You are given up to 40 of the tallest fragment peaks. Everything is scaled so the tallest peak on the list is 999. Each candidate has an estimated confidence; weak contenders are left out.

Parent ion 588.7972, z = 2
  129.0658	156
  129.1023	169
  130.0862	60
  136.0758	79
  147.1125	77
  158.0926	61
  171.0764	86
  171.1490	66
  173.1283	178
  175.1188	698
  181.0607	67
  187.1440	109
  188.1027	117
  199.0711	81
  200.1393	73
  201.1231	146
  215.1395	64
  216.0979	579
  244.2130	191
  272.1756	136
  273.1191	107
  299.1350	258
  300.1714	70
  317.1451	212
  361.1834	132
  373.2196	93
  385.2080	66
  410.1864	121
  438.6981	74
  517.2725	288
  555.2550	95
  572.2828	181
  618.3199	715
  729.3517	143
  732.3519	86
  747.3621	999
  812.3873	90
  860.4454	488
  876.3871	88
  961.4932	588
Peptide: TNTLETGVGER
Confidence: confident
Could also be: none close
Calculated mass: 1175.5782 Da; Matched intensity: 68%; Bond coverage: 7 of 10; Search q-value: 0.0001; Protein: Uncharacterized protein (EHI_146110, C4M3Q5); Location: 344-354; Organism: Entamoeba histolytica; Precursor neutral mass: 1175.580 Da; Order not fixed by the main ion series: T1-N2, G7-V8, G9-E10
Identified fragments: [(747.36, "y7"), (618.32, "y6"), (175.12, "y1"), (961.49, "y9"), (216.10, "b2"), (860.45, "y8"), (517.27, "y5"), (299.14, "b3-H2O"), (317.15, "b3"), (729.35, "y7-H2O"), (361.18, "y3"), (188.10, "a2"), (187.14, "int(TL-CO)"), (199.07, "b2-NH3"), (215.14, "int(TL)"), (158.09, "y1-NH3")]

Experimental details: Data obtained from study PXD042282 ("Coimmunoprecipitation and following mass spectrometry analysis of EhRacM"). Biological source: Entamoeba histolytica HM-1:IMSS. The sample: strain: HM-1:IMSS; material: trophozoites; genotype: empty vector (pEhEx-HA mock); treatment: DSP crosslinking; medium: BIS medium; extract: anti-HA co-immunoprecipitation eluate. The sample was digested using trypsin. Note that the instrument was Orbitrap Fusion Lumos.